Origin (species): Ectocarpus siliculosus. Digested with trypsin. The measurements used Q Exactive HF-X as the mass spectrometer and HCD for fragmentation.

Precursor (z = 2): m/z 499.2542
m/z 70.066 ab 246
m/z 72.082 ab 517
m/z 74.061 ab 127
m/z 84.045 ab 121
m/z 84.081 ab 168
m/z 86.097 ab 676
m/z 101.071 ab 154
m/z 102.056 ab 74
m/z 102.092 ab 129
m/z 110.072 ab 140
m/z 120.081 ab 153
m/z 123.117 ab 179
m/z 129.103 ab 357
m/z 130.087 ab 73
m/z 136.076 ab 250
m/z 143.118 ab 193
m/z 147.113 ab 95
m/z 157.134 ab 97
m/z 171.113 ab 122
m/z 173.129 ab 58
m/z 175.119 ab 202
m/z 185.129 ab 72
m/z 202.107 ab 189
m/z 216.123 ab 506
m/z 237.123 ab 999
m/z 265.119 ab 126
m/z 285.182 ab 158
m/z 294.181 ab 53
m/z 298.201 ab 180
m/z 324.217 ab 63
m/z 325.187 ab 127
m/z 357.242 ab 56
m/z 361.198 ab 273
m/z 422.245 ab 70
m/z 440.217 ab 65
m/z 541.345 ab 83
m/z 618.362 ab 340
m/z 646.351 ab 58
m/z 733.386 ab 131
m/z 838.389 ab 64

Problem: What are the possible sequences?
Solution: {"TYDPVQFK": "99%"}

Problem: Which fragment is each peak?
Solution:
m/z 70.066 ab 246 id Imm-P
m/z 72.082 ab 517 id Imm-V
m/z 74.061 ab 127 id a1
m/z 84.045 ab 121 id Imm-Q-NH3
m/z 84.081 ab 168 id Imm-K-NH3
m/z 86.097 ab 676 id ?
m/z 101.071 ab 154 id Imm-Q
m/z 102.056 ab 74 id ?
m/z 102.092 ab 129 id ?
m/z 110.072 ab 140 id ?
m/z 120.081 ab 153 id Imm-F
m/z 123.117 ab 179 id ?
m/z 129.103 ab 357 id y1-H2O
m/z 130.087 ab 73 id y1-NH3
m/z 136.076 ab 250 id Imm-Y
m/z 143.118 ab 193 id ?
m/z 147.113 ab 95 id y1
m/z 157.134 ab 97 id ?
m/z 171.113 ab 122 id ?
m/z 173.129 ab 58 id ?
m/z 175.119 ab 202 id ?
m/z 185.129 ab 72 id ?
m/z 202.107 ab 189 id ?
m/z 216.123 ab 506 id ?
m/z 237.123 ab 999 id a2
m/z 265.119 ab 126 id b2
m/z 285.182 ab 158 id ?
m/z 294.181 ab 53 id y2
m/z 298.201 ab 180 id ?
m/z 324.217 ab 63 id ?
m/z 325.187 ab 127 id internal PVQ
m/z 357.242 ab 56 id ?
m/z 361.198 ab 273 id ?
m/z 422.245 ab 70 id y3
m/z 440.217 ab 65 id y7-NH3²⁺
m/z 541.345 ab 83 id ?
m/z 618.362 ab 340 id y5
m/z 646.351 ab 58 id ?
m/z 733.386 ab 131 id y6
m/z 838.389 ab 64 id ?